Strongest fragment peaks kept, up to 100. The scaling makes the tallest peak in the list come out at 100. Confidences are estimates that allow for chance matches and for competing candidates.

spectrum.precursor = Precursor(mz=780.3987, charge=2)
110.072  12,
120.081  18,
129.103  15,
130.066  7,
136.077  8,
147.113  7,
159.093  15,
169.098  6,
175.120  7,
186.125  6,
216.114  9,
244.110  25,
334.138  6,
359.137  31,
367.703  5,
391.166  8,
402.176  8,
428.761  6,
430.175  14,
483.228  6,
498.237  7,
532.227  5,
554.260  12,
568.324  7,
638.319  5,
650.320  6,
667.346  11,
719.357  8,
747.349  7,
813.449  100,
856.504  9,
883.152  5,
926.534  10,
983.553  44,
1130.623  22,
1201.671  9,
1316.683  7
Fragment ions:
y8	813.449
y10	983.553
b3	359.137
b2	244.110
y11	1130.623
imm F	120.081
y1-18	129.103
imm W	159.093
b4	430.175
internal-PAENAA	554.260
y9	926.534
y12	1201.671
a2	216.114
internal-DAFG	391.166
a4	402.176
a7	719.357
b7	747.349
y1	147.113
y13	1316.683
internal-PA	169.098
Assignment: GWDAFGLPAENAAIK - 0.99
Elemental formula: C72H106N18O21
Precursor mass error: +3.1 ppm
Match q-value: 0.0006
Observed mass: 1558.783 Da

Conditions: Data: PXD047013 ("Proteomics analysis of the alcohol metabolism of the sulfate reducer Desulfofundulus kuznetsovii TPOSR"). Taxon: Desulfofundulus sp. TPOSR. Sample conditions: strain: TPOSR (DSM 110707); genome: GCF_011393055.1; material: cells; treatment: lactate (20 mM) as electron donor; time: mid-exponential phase. Digested with trypsin. Fragmentation: HCD; instrument: Orbitrap Exploris 480.